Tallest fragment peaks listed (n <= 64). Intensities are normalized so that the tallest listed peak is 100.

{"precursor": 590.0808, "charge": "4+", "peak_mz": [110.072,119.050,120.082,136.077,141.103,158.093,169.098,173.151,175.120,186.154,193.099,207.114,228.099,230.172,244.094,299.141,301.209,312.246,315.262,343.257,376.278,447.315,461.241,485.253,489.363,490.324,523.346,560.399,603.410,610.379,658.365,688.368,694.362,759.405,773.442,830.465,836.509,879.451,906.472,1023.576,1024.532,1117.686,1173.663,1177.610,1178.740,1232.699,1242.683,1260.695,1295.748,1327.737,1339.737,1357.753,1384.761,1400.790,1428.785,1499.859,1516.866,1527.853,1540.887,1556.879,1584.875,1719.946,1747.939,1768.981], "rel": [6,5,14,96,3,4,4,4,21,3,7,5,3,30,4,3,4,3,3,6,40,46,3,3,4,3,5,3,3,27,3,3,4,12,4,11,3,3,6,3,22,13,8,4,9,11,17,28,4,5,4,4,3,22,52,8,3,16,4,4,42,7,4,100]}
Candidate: (+229.16)-LGYAGRPASASPAVGYYAK(+229.16) (near certain)
Elemental formula: C103[13C]8H171N25[15N]2O29; Monoisotopic mass: 2356.2945 Da; Mass error: -0.2 ppm; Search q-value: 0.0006; Protein match: 2-oxoglutarate dehydrogenase E1 component (odhA, Q59106); Residues: 909-927; Protein's organism: Cupriavidus necator; Observed mass: 2356.294 Da
Peak identities:
376.278: y1
447.315: y2
610.379: y3
773.442: y4
830.465: y5
343.257: b1
1173.663: b10
1260.695: b11
1357.753: b12
1428.785: b13
1527.853: b14
1584.875: b15
1747.939: b16
1242.683: b11-H2O
1339.737: b12-H2O
315.262: a1
1232.699: a11
1400.790: a13
1499.859: a14
1556.879: a15
1719.946: a16
141.103: PA-CO internal
169.098: PA internal
136.077: imm. Y
230.172: tag ion

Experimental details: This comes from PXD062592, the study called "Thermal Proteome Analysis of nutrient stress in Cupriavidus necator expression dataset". The sample under study is from Cupriavidus necator H16. The sample: strain: H16; material: cells. The protease here was trypsin. Data were collected on Q Exactive. Fragment m/z values are singly charged equivalents where a charge could be assigned, and as recorded otherwise.